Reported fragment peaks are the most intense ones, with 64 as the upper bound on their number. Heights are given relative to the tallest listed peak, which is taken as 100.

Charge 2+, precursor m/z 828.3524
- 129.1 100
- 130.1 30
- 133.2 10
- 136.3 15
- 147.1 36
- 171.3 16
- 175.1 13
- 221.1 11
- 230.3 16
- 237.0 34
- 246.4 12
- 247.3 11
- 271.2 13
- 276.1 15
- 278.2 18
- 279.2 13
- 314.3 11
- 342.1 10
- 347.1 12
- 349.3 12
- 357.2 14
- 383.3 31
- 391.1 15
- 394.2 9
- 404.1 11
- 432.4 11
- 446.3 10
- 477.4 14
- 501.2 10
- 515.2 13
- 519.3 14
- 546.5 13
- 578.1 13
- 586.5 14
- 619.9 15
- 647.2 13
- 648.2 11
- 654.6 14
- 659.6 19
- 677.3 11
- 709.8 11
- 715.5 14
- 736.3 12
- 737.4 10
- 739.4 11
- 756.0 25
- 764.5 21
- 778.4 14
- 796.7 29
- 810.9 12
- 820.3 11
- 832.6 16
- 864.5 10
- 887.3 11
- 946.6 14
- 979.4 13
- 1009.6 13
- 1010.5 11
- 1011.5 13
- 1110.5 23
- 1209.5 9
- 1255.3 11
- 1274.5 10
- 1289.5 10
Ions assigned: y1 +K (147.1) | y2 +V (246.4) | y3 +H (383.3) | y5 +YM (677.3) | y8 +GQM[Oxidation] (1009.6) | y12++ (764.5) | b2 +GA (129.1) | b4 +C[Carbamidomethyl]D (404.1) | b5 +D (519.3) | b6 +K (647.2) | b9 +GQM[Oxidation] (979.4) | b3-H2O (271.2) | b5-H2O (501.2)
Call: GAC[Carbamidomethyl]DDKGQM[Oxidation]YMHVK 95% / GAC[Carbamidomethyl]DDKGQMYM[Oxidation]HVK 5%
Modifications: carbamidomethylation on C3 and oxidation on M9
Observed mass: 1654.690 Da

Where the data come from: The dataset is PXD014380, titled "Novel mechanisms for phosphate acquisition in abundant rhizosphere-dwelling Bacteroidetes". Sample source (organism): Flavobacterium sp. 316. Recorded for this sample: strain: DSM2064 (UW101); treatment: phosphate deplete; dose: 50 µM KH2PO4; medium: Minimal A medium with glucose. Peptides were produced with trypsin as the protease. Measurements were performed with Orbitrap Fusion ETD as the instrument. Fragment tolerance: 0.5 m/z.